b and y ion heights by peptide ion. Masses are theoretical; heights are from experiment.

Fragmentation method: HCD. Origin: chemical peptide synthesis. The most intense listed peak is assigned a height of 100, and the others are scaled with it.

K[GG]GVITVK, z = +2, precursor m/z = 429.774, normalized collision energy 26
147.113	100	y1+
246.181	38	y2+
300.167	12	b2+
347.229	81	y3+
399.235	50	b3+
460.313	43	y4+
512.319	41	b4+
559.381	24	y5+
613.367	40	b5+
616.403	59	y6+
712.435	41	b6+

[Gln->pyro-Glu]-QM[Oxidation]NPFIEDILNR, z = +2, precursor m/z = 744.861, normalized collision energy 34
175.119	18	y1+
259.075	22	b2+
289.162	29	y2+
373.118	67	b3+
402.246	23	y3+
470.170	25	b4+
515.330	34	y4+
558.806	16	y9++
617.239	17	b5+
630.357	34	y5+
730.323	4	b6+
759.400	100	y6+
872.484	63	y7+
1019.552	24	y8+
1116.605	29	y9+
1230.648	4	y10+

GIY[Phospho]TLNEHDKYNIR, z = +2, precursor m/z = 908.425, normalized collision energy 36
171.113	11	b2+
175.119	43	y1+
288.203	10	y2+
402.246	23	y3+
414.142	83	b3+
473.249	8	y7++
515.190	38	b4+
565.309	39	y4+
594.791	26	y9++
651.333	10	y10++
693.404	100	y5+
701.857	19	y11++
808.431	55	y6+
823.372	9	y12++
871.360	6	b7+
945.490	96	y7+
1074.533	53	y8+
1188.576	89	y9+
1301.660	28	y10+
1402.707	17	y11+

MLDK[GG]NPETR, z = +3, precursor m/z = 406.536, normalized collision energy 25
175.119	5	y1+
245.132	11	b2+
251.635	91	y4++
276.167	28	y2+
301.652	2	b4++
358.673	2	b5++
360.159	3	b3+
405.209	19	y3+
429.725	7	y6++
487.239	16	y7++
502.262	100	y4+
543.781	21	y8++
602.297	10	b4+
616.305	18	y5+
716.340	9	b5+
858.443	2	y6+

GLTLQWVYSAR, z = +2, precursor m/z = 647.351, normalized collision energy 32
171.113	16	b2+
175.119	8	y1+
246.156	5	y2+
272.160	43	b3+
333.188	17	y3+
385.245	5	b4+
391.203	2	y6++
455.233	3	y7++
496.251	42	y4+
513.303	2	b5+
595.320	42	y5+
699.382	2	b6+
781.399	100	y6+
909.458	78	y7+
1022.542	20	y8+
1123.589	13	y9+

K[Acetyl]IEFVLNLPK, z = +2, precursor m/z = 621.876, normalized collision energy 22
147.113	3	y1+
244.166	61	y2+
284.197	57	b2+
357.250	11	y3+
413.239	27	b3+
471.293	12	y4+
560.308	7	b4+
584.377	22	y5+
659.376	12	b5+
683.445	12	y6+
772.460	8	b6+
830.513	33	y7+
886.503	15	b7+
959.556	100	y8+
999.587	41	b8+
1072.640	6	y9+

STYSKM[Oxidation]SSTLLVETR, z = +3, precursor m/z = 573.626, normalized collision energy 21
175.119	3	y1+
189.087	14	b2+
252.642	4	y4++
276.167	12	y2+
309.184	13	y5++
365.727	10	y6++
405.209	34	y3+
416.250	3	y7++
439.182	1	b4+
444.692	3	b8++
495.216	10	b9++
504.278	100	y4+
551.758	34	b10++
567.277	13	b5+
576.800	1	y10++
608.300	25	b11++
617.362	85	y5+
640.848	4	y11++
657.834	8	b12++
684.364	12	y12++
722.355	1	b13++
730.446	22	y6+
765.895	43	y13++
801.345	3	b7+
831.493	12	y7+
888.377	4	b8+
989.424	20	b9+
1102.509	18	b10+
1215.593	3	b11+

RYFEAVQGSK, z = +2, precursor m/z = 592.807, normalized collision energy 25
147.113	49	y1+
234.145	42	y2+
291.166	100	y3+
320.172	4	b2+
334.164	4	b5++
383.698	14	b6++
419.225	45	y4+
447.727	8	b7++
467.240	7	b3+
476.238	29	b8++
518.293	13	y5+
519.754	7	b9++
589.330	35	y6+
596.283	44	b4+
667.320	40	b5+
718.373	6	y7+
766.388	94	b6+
865.441	6	y8+
894.447	78	b7+
951.468	41	b8+
1028.505	21	y9+
1038.500	57	b9+